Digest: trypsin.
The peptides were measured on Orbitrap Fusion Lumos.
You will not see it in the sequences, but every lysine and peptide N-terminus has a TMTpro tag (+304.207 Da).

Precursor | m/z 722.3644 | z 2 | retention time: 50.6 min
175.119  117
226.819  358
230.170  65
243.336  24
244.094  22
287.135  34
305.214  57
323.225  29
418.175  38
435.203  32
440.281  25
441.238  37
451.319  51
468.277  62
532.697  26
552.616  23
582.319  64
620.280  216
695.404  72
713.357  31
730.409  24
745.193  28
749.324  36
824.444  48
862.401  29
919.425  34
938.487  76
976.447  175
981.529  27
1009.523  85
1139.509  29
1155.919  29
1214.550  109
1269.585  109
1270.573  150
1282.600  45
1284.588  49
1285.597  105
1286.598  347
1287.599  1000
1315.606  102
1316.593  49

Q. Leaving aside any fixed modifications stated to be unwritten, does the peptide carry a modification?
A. No modifications to list.

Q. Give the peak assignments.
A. y1 +R 175.119; y3 +ME 435.203; y6 +GGA 620.280; y7 +E 749.324; y8 +L 862.401; y9 +G 919.425; y10 +G 976.447; b1 +Y 468.277; b3 +GG 582.319; b4 +L 695.404; b5 +E 824.444; b7 +GG 938.487; b8 +A 1009.523; y2-NH3 287.135; y3-NH3 418.175; a1 440.281; a8 981.529; prec-H2O^2 713.357; internal EGG 244.094; whole tag 305.214

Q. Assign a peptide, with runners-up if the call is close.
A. YGGLEGGAMER
Reliability: high